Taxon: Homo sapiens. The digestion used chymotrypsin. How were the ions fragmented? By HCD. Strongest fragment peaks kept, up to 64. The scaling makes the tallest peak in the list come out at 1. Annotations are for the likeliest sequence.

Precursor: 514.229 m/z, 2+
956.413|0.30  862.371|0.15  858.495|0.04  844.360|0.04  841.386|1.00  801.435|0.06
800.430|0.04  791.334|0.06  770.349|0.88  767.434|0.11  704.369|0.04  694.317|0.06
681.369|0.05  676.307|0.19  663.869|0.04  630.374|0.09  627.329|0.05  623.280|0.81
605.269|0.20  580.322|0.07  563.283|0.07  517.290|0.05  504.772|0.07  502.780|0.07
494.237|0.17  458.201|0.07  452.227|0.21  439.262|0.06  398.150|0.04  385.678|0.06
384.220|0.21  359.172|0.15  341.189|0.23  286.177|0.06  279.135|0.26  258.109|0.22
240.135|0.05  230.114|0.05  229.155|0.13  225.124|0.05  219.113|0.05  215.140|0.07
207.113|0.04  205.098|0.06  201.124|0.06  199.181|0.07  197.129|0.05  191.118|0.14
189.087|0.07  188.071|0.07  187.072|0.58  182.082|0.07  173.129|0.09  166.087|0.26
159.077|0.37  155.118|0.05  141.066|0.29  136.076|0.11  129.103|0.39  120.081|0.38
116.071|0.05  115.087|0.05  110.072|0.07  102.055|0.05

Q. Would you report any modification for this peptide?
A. No, nothing to report.

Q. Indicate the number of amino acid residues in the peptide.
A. The peptide has 9 residues.

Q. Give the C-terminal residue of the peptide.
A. Phenylalanine [F].

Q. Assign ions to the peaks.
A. 166.087 -> y1 +F, 494.237 -> y4 +RGD, 623.280 -> y5 +E, 770.349 -> y6 +F, 385.678 -> y6^2+, 841.386 -> y7 +A, 956.413 -> y8 +D, 187.072 -> b2 +AD, 258.109 -> b3 +A, 862.371 -> b8, 605.269 -> y5-18, 844.360 -> b8-18, 159.077 -> a2, 230.114 -> a3, 191.118 -> int(AF-28), 219.113 -> int(AF), 458.201 -> int(ERGD), 102.055 -> imm(E), 120.081 -> imm(F)

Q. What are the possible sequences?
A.
1) ADAFERGDF (high, 99%)

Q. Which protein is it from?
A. Matrix remodeling-associated protein 8 (MXRA8, Q9BRK3), residues 247 to 255.

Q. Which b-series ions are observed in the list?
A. b2, b3 and b8.

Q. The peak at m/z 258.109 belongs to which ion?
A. m/z 258.109 is identified as b3, representing the first 3 residues (ADA), charge 1+.